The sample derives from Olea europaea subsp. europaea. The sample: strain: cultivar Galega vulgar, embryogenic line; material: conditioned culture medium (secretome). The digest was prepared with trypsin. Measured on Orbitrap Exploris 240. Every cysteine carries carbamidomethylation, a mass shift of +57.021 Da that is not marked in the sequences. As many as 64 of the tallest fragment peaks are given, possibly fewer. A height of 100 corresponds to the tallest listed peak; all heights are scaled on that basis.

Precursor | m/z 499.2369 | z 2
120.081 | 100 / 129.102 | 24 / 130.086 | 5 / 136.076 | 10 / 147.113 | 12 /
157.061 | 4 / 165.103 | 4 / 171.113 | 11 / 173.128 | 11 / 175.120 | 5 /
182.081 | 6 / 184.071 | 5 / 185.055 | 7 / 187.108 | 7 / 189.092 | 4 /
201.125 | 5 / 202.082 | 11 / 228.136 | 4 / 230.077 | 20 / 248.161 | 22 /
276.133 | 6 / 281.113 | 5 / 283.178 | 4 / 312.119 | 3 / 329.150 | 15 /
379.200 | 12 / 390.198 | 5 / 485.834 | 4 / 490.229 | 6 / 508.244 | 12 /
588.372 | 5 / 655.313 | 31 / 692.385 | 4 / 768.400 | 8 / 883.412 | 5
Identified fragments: imm F = 120.081; y1-H2O = 129.102; y1-NH3 = 130.086; y1 = 147.113; a2 = 202.082; b2 = 230.077; y2 = 248.161; y3 = 379.200; b4 = 490.229; y4 = 508.244; y5 = 655.313; y6 = 768.400
Call: NDLFEMTK
Posterior probability: 99%
Competing matches: -
Modified residues: none
Formula: C43H68N10O15S
Calculated monoisotopic mass: 996.4586 Da
Precursor mass error: +0.6 ppm
Share of listed intensity explained: 65%
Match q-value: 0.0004
Species: Olea europaea